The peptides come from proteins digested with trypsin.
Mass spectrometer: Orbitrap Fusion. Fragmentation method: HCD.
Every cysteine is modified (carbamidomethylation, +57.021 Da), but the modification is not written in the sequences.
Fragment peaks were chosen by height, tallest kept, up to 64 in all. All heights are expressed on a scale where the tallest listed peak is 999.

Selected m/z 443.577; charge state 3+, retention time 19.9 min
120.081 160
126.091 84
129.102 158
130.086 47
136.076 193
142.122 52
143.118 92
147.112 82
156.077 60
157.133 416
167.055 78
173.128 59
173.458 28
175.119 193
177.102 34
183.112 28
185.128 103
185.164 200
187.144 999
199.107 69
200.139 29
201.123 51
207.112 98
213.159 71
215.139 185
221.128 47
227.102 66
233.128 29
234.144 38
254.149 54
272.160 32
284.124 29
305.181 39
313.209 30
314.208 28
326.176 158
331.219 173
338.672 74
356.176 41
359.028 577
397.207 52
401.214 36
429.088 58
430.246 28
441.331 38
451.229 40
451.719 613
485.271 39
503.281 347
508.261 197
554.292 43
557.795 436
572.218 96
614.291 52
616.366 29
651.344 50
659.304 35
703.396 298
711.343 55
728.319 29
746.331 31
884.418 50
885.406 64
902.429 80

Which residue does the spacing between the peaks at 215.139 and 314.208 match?
They sit 99.069 apart, and that matches valine (V) (residue mass 99.068).

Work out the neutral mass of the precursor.
Multiplying (m/z − 1.00728) by 3 gives a neutral mass of 1327.709 Da.

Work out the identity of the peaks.
a(2): 187.144
y(7)^2: 451.719
y(9)^2: 557.795
internal-IV-CO: 185.164
y(8)^2: 508.261
y(1): 175.119
b(2): 215.139
y(2): 331.219
internal-PETED: 572.218
y(7): 902.429
y(5)^2: 338.672
internal-IV: 213.159
internal-PE-CO: 199.107
internal-PE: 227.102
y(7)-NH3: 885.406
y(7)-H2O: 884.418
y(5)-NH3: 659.304
y(2)-H2O: 313.209
internal-PETEDR: 728.319
b(3): 314.208

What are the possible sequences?
TIVLPETEDRR - high, 99%